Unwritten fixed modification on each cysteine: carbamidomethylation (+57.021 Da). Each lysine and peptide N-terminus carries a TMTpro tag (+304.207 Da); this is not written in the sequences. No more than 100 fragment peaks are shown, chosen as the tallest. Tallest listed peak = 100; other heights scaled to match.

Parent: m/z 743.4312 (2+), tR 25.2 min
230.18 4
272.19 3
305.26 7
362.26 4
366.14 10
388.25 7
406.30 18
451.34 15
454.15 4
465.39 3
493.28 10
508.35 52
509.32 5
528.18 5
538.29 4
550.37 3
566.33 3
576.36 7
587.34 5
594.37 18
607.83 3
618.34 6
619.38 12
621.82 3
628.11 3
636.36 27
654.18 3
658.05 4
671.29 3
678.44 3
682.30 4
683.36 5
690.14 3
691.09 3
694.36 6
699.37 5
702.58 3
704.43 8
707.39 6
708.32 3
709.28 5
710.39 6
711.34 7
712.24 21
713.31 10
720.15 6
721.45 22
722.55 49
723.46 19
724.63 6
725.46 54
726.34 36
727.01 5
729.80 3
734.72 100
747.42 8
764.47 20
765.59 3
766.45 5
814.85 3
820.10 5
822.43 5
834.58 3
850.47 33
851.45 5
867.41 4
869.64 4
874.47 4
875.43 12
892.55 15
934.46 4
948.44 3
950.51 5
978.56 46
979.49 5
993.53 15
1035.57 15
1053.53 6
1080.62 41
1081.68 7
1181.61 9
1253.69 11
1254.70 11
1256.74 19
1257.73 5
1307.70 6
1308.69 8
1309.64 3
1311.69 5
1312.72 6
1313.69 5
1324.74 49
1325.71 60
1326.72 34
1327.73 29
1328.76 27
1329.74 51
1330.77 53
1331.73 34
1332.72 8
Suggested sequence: TSTQQQGK
Certainty: high
Other possibilities: none in contention
Modified residues: only the fixed ones
Error: +2.3 ppm
Explained intensity: 42%
Cleavages seen: 7 of 7
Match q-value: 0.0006
Order not shown by the fragments: none
Labelled peaks: [(406.30, "b1"), (451.34, "y1"), (465.39, "a2"), (493.28, "b2"), (508.35, "y2"), (509.32, "y2 iso1"), (566.33, "a3"), (576.36, "b3-H2O"), (594.37, "b3"), (619.38, "y3-NH3"), (636.36, "y3"), (704.43, "b4-H2O"), (722.55, "b4"), (723.46, "b4 iso1"), (734.72, "precursor-H2O++"), (747.42, "y4-NH3"), (764.47, "y4"), (765.59, "y4 iso1"), (850.47, "b5"), (851.45, "b5 iso1"), (875.43, "y5-NH3"), (892.55, "y5"), (950.51, "a6"), (978.56, "b6"), (979.49, "b6 iso1"), (993.53, "y6"), (1035.57, "b7"), (1080.62, "y7"), (1081.68, "y7 iso1")]

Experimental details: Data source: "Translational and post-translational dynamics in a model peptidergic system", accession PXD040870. Origin (species): Rattus norvegicus. The digestion used trypsin. The measurements used Orbitrap Fusion Lumos as the mass spectrometer and CID for fragmentation. Low-resolution MS/MS; allow 0.5 m/z on fragment masses.